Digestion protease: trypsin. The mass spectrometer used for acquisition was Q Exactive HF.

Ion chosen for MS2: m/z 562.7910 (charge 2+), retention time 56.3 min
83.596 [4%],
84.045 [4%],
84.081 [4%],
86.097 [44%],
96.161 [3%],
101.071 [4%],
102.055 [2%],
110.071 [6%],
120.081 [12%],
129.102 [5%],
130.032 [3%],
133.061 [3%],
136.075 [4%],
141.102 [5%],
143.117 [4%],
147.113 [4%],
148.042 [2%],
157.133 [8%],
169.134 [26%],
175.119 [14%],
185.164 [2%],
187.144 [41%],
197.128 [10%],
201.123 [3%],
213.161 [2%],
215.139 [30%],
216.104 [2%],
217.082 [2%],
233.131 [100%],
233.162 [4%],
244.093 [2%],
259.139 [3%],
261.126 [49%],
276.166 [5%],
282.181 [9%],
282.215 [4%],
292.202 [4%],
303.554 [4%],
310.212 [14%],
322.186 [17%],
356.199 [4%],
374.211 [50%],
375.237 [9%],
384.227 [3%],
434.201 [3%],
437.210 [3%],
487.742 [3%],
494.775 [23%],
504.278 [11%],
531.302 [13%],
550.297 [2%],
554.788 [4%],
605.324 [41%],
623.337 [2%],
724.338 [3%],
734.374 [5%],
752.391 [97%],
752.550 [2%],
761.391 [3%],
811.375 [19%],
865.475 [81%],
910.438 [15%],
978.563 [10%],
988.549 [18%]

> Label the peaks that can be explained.
86.10: immonium L/I
120.08: immonium F
175.12: y1
187.14: a2
197.13: b2-18
215.14: b2
322.19: y2
437.21: y3
550.30: y4
724.34: y5
811.38: y6
910.44: y7

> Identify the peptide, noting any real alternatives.
TLVSC(+71.04)IDFR - near certain, 99%
Probable second peptide in the scan: M(+15.99)LLFTEVTR [z=2] - b2 261.13, y2 276.17, b3 374.21, y3 375.24, y4 504.28, y5 605.32, y6 752.39, y7 865.48, y8 978.56